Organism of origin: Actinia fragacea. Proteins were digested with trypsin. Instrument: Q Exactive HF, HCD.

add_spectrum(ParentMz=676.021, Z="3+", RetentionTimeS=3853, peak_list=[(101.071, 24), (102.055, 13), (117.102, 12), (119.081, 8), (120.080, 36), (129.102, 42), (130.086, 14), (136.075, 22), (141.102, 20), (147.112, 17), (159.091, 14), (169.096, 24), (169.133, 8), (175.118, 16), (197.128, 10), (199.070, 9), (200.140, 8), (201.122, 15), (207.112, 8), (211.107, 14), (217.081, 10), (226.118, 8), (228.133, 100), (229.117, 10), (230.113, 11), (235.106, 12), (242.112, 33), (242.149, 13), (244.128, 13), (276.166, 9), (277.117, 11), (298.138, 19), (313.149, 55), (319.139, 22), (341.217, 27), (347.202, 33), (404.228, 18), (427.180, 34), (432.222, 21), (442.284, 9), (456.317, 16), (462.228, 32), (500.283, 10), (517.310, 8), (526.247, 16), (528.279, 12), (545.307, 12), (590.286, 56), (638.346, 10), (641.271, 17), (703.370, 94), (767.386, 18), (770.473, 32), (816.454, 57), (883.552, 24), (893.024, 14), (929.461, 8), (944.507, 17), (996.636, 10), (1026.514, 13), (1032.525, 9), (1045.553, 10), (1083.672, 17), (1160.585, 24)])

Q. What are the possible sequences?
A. VQLPAEEVDTQLLQDATR (high, 99%)

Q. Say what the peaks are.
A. 101.071 -> imm(Q), 102.055 -> imm(E), 175.118 -> y1, 200.140 -> a2, 211.107 -> b2-NH3, 228.133 -> b2, 276.166 -> y2, 298.138 -> int PAE, 341.217 -> b3, 347.202 -> y3, 427.180 -> int PAEE, 462.228 -> y4, 526.247 -> int PAEEV, 590.286 -> y5, 638.346 -> b6, 641.271 -> int PAEEVD, 703.370 -> y6, 767.386 -> b7, 816.454 -> y7, 944.507 -> y8, 1045.553 -> y9, 1160.585 -> y10

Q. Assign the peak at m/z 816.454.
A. The signal at m/z 816.454 is annotated y7: the last 7 residues (LLQDATR), charge 1+.